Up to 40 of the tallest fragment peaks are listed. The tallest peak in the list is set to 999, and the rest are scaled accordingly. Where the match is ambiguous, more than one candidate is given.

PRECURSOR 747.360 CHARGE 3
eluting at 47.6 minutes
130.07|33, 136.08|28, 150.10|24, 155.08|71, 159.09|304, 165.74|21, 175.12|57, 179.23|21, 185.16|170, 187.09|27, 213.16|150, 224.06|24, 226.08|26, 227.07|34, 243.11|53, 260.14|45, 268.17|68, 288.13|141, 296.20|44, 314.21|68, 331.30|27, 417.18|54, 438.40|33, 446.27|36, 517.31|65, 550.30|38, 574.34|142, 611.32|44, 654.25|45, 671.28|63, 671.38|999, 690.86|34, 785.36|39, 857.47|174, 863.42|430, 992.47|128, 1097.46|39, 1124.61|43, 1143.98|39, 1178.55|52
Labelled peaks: 155.08 -> int. PG | 159.09 -> imm. W | 175.12 -> y1 | 226.08 -> b2-NH3 | 243.11 -> b2 | 268.17 -> int. PGL | 446.27 -> y4 | 517.31 -> y5 | 574.34 -> y6 | 654.25 -> b6-NH3 | 671.28 -> b6 | 671.38 -> y7 | 857.47 -> y8 | 1097.46 -> b10-H2O | 1124.61 -> y11
Peptide matches:
  NQQDGQLEDSPGLWPGAGTIR as its M+1 isotope 90%
Mods: none
Formula: C95H147N29O34
Cleavages seen: 9 of 20
Taxon: Homo sapiens
Neutral mass: 2239.058 Da (M+1 peak)
Order not fixed by the main ion series: N1-Q2, Q3-Q6, L7-S10, P11-L13, G18-I20

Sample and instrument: The sample originates from Homo sapiens. Peptides were produced with trypsin as the protease. Acquired with HCD fragmentation.